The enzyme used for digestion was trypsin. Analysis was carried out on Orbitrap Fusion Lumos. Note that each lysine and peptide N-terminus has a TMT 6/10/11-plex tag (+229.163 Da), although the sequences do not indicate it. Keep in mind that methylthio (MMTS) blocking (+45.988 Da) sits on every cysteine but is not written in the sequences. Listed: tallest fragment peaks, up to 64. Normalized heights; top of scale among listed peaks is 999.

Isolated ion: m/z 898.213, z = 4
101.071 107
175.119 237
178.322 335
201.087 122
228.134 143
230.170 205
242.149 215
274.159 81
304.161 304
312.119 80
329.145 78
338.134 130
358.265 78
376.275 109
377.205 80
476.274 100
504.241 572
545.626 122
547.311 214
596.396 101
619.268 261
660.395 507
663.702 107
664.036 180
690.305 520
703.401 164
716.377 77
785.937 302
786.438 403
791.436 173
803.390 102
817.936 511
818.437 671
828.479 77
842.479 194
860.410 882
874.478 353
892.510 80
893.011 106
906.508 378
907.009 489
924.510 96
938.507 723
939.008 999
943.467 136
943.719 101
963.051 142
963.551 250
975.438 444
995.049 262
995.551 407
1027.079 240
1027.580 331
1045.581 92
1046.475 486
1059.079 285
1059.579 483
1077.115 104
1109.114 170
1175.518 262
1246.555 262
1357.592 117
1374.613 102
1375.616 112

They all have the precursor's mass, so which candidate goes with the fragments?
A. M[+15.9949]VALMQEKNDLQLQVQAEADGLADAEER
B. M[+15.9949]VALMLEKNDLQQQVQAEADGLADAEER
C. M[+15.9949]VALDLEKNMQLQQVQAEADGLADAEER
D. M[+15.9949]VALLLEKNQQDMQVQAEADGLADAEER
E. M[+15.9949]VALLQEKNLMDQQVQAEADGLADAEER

It is A, M[+15.9949]VALMQEKNDLQLQVQAEADGLADAEER. A count of matched b and y ions gives 23 for A, 19 for B, 19 for C, 18 for D and 18 for E.

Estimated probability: 99%
Annotated peaks: 175.119 [y1]; 304.161 [y2]; 504.241 [y4]; 619.268 [y5]; 690.305 [y6]; 803.390 [y7]; 860.410 [y8]; 975.438 [y9]; 1046.475 [y10]; 1175.518 [y11]; 1246.555 [y12]; 1374.613 [y13]; 377.205 [b1]; 476.274 [b2]; 547.311 [b3]; 660.395 [b4]; 791.436 [b5]; 703.401 [b8 2+]; 817.936 [b10 2+]; 874.478 [b11 2+]; 938.507 [b12 2+]; 995.049 [b13 2+]; 1059.079 [b14 2+]; 1357.592 [y13-NH3]; 596.396 [b4-CH4SO]; 201.087 [internal AE]; 228.134 [internal QV]; 242.149 [internal LQ]; 329.145 [internal QAE]; 716.377 [internal EKND]; 101.071 [imm. Q]; 230.170 [tag ion]; 818.437 [b10 2+ isotope]; 939.008 [b12 2+ isotope]; 995.551 [b13 2+ isotope]; 1059.579 [b14 2+ isotope]; 1375.616 [y13 isotope]